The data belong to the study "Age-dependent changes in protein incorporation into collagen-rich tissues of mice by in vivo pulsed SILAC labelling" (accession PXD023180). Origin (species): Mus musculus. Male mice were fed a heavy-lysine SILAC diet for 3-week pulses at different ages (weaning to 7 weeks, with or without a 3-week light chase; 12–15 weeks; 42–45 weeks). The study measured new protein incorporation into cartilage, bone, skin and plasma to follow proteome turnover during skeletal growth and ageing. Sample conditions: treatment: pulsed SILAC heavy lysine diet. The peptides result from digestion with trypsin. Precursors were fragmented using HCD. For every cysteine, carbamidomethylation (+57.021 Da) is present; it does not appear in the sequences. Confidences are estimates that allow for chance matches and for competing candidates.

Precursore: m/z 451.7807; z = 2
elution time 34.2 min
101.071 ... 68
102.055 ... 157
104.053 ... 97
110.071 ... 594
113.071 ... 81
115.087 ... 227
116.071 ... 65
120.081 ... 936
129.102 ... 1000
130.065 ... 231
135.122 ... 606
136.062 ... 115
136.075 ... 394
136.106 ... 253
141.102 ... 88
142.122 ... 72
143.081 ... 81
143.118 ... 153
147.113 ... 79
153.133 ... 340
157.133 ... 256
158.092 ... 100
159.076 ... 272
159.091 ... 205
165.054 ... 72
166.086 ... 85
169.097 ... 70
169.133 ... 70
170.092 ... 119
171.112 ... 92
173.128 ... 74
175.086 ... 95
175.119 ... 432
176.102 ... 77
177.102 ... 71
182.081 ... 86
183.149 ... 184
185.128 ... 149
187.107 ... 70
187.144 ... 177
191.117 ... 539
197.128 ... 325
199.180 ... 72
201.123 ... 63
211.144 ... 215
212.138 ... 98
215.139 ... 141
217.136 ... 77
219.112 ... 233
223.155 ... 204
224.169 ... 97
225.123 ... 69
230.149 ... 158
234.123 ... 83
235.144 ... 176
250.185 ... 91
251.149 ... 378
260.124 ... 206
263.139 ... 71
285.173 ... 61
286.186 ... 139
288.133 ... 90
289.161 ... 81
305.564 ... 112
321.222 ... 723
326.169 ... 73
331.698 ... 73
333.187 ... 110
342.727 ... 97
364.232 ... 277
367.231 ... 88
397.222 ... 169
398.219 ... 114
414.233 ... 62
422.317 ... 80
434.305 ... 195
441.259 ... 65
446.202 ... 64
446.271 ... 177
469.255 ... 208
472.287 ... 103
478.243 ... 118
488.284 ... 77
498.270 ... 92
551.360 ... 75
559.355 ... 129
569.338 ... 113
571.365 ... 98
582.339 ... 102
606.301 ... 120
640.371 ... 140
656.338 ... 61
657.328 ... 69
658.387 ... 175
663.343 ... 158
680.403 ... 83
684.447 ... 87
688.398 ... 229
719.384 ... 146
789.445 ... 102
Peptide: AFLHIPAK(+6.02)
Certainty: 99%
Runners-up: -
Error: -1.4 ppm; Share of listed intensity explained: 34%; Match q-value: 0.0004; Protein match: Nidogen-1 (Nid1, P10493)
Marked peaks: {"imm. F": 120.081, "y3": 321.222, "y1-H2O": 135.122, "imm. H": 110.071, "a2": 191.117, "y1": 153.133, "internal-LHI": 364.232, "y1-NH3": 136.106, "b2": 219.112, "b4": 469.255, "y4": 434.305, "y5^2+": 286.186, "internal-FLH": 398.219, "b5": 582.339, "y5": 571.365, "y6^2+": 342.727, "y2": 224.169, "y6": 684.447, "a4": 441.259}